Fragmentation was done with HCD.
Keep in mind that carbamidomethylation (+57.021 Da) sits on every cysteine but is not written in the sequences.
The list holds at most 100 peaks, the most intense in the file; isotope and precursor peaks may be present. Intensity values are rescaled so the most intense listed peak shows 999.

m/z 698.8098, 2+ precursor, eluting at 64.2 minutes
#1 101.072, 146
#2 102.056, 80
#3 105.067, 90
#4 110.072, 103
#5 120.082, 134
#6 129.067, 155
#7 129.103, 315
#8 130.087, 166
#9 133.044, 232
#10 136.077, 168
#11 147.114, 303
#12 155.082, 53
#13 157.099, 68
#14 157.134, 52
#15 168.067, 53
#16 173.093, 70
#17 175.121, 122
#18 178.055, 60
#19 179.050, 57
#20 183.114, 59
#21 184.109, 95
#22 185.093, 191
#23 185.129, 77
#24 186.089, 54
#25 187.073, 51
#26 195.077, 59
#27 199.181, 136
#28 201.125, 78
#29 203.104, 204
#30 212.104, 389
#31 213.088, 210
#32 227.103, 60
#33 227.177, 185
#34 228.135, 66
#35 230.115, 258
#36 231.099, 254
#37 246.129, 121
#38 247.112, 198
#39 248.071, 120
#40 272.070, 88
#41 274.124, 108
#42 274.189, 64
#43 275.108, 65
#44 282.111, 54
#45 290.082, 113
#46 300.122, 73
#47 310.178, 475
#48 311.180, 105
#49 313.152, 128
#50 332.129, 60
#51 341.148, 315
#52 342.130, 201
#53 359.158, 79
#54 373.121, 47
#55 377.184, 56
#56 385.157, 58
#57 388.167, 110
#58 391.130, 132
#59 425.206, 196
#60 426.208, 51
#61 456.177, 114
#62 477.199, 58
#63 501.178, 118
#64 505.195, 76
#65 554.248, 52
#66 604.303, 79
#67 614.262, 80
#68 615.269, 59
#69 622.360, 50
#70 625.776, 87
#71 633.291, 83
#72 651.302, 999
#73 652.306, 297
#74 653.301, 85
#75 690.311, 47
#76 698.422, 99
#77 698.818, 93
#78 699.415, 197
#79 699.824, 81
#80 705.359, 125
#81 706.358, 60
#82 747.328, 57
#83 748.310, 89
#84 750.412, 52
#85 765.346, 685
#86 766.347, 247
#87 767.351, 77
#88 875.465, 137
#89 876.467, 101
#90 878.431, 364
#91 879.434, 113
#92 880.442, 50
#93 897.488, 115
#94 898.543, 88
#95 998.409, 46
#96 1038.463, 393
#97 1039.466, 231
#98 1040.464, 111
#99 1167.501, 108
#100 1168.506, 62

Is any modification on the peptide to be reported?
Yes - deamidation on Q9.

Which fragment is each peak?
y1: 147.114
y2: 310.178
y3: 425.206
y4: 554.248
y5: 651.302
y6: 765.346
y7: 878.431
y8: 1038.463
y9: 1167.501
b2: 129.067
b3: 230.115
b4: 359.158
y1-H2O: 129.103
y1-NH3: 130.087
y5-H2O: 633.291
y10-H2O^2: 625.776
b3-H2O: 212.104
b4-H2O: 341.148
b5-H2O: 501.178
b6-H2O: 614.262
a2: 101.072
int AT-H2O: 155.082
int AT: 173.093
int TE-CO: 203.104
int TE-H2O: 213.088
int PQ[Deamidated]: 227.103
int IN: 228.135
int TE: 231.099
int CI-CO: 246.129
int EC-H2O: 272.070
int CI: 274.124
int EC: 290.082
int PQ[Deamidated]D: 342.130
int TEC-H2O: 373.121
int CIN: 388.167
int TEC: 391.130
int NPQ[Deamidated]D: 456.177
int PQ[Deamidated]DY: 505.195
E immonium: 102.056
C(cam) immonium: 133.044
Y immonium: 136.077
y2 iso1: 311.180
y3 iso1: 426.208
b6-H2O iso1: 615.269
y5 iso1: 652.306
y6 iso1: 766.347
y6 iso2: 767.351
y7 iso1: 879.434
y7 iso2: 880.442
y8 iso1: 1039.466
y8 iso2: 1040.464
y9 iso1: 1168.506

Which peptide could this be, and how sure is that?
GATECINPQ[Deamidated]DYK
How sure: 0.99
Runners-up: -

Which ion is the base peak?
The ion observed at m/z 651.302 is y5. It represents the last 5 residues (PQDYK), charge 1+.

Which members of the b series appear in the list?
b2, b3 and b4.

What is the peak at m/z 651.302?
m/z 651.302 is assigned as y5, that is, the last 5 residues (PQDYK), charge 1+.

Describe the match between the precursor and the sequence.
Computed m/z 698.8061, giving +5.3 ppm error.